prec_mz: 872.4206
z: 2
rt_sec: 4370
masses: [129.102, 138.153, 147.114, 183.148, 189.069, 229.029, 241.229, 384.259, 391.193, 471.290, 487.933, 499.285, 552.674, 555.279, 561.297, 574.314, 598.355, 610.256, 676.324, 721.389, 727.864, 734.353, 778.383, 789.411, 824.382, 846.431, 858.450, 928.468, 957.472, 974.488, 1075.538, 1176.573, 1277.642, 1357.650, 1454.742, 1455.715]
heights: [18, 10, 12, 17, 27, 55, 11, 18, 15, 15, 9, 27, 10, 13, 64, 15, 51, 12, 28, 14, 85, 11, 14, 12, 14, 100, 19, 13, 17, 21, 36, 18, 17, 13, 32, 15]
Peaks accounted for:
129.102 → y(1)-H2O
147.114 → y(1)
189.069 → b(2)
574.314 → y(5)
721.389 → y(6)
727.864 → y(13)²⁺
778.383 → y(14)²⁺
858.450 → y(7)
1357.650 → y(12)
1454.742 → y(13)
Likeliest peptide: GMTPGEAEIHFLENAK, probability 90%
Mods: none | Mass error: -1.8 ppm | Share of listed intensity explained: 28% | Bond coverage: 7 of 15 | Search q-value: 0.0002 | Protein: Band 4.1-like protein 1 (EPB41L1, Q9H4G0) | Residues: 263-278 | Organism: Homo sapiens | Stretches of unproven order: G1-M2, G5-I9, L12-A15
Probably mixed in: VDKGVVPLAGTDGETTTQGLDGLSER, 3+, precursor 872.44. Ions: y(3) 391.193, b(5) 499.285, y(5) 561.297, b(6) 598.355, y(6) 676.324, y(7) 789.411, y(8) 846.431, y(9) 974.488, y(10) 1075.538

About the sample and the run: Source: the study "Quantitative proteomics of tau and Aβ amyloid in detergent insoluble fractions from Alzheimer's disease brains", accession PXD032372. Taxonomy: Homo sapiens. Conditions of this sample: material: frontal cortex; clinical group: Alzheimer's disease. Cleaved with trypsin. Spectra were acquired by HCD fragmentation; the instrument was Orbitrap Eclipse.